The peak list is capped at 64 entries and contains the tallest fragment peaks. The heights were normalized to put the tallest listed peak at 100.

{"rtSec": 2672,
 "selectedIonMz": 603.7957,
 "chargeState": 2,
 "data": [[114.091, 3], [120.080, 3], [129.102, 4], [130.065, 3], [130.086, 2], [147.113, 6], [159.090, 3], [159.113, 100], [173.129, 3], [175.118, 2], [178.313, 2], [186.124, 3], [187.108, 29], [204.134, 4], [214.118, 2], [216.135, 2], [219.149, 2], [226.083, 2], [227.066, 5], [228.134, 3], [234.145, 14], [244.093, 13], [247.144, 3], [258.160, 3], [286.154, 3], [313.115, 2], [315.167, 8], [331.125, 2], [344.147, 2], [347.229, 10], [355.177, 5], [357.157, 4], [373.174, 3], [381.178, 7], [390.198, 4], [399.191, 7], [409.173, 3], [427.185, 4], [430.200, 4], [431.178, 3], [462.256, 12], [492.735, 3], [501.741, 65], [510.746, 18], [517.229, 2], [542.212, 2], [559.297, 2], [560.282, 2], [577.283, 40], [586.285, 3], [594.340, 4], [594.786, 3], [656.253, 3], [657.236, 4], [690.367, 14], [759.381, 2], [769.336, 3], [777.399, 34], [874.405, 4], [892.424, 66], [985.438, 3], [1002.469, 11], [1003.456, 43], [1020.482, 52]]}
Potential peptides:
1) SVQDSIDDLSK (99%)
Elemental formula: C49H83N13O22
Monoisotopic mass: 1205.5776 Da
Share of listed intensity explained: 83%
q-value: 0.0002
Neutral mass: 1205.577 Da
Order not shown by the fragments: none
Peak labels: 159.113: a2; 892.424: y8; 501.741: y9-H2O 2+; 1020.482: y9; 1003.456: y9-NH3; 577.283: y5; 777.399: y7; 187.108: b2; 510.746: y9 2+; 234.145: y2; 690.367: y6; 244.093: internal-QD; 462.256: y4; 1002.469: y9-H2O; 347.229: y3; 315.167: b3; 147.113: y1; 129.102: y1-H2O; 431.178: internal-DSID; 594.786: precursor-H2O 2+; 228.134: internal-VQ; 560.282: y10 2+; 130.086: y1-NH3; 313.115: internal-QDS-H2O; 344.147: internal-IDD; 331.125: internal-QDS; 517.229: b5; 216.135: y2-H2O; 759.381: y7-H2O

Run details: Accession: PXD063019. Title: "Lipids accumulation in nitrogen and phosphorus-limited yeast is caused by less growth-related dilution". Organisms in this study: Yarrowia lipolytica and Rhodotorula toruloides. Peptides were generated by digestion with trypsin. Fragmentation technique: HCD.